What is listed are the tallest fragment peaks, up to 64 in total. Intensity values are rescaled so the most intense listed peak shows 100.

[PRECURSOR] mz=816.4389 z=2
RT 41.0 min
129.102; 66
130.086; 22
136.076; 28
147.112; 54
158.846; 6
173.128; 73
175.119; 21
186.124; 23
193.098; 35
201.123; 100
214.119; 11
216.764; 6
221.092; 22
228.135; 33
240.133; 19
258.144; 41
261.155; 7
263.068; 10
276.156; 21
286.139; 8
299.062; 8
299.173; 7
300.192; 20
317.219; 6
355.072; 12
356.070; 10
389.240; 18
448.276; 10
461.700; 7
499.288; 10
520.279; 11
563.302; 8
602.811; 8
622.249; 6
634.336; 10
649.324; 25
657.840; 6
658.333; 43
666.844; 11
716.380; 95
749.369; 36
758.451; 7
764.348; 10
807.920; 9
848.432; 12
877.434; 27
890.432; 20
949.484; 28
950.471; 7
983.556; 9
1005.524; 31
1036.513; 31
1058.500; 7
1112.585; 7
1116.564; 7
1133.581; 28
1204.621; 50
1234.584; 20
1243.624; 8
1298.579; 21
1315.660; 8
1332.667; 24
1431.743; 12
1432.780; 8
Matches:
- TVVQAQKLDEMLEK	almost certain, 99%
Modified residues: none
Chemical formula: C70H122N18O24S
Calculated monoisotopic mass: 1630.8600 Da
Precursor mass error: +2.0 ppm
Cleavages seen: 12 of 13
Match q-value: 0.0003
Order not shown by the fragments: T1-V2
Fragment annotation: y1 (147.112); y2 (276.156); y3 (389.240); y4 (520.279); y5 (649.324); y6 (764.348); y7 (877.434); y8 (1005.524); y9 (1133.581); y10 (1204.621); y10^2 (602.811); y11 (1332.667); y11^2 (666.844); y12 (1431.743); y12^2 (716.380); b2 (201.123); b3 (300.192); b5 (499.288); b9 (983.556); b10 (1112.585); b11 (1243.624); y1-H2O (129.102); y1-NH3 (130.086); y2-H2O (258.144); y9-NH3 (1116.564); y11-NH3 (1315.660); y11-H2O^2 (657.840); y11-NH3^2 (658.333); a2 (173.128); parent-NH3^2 (807.920); VQ internal (228.135); VQA internal (299.173)

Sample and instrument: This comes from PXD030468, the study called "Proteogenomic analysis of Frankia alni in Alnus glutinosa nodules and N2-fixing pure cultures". Sample details: organism: Frankia alni; strain: ACN14a. Digested with trypsin. Mass spectrometer used: Q Exactive HF.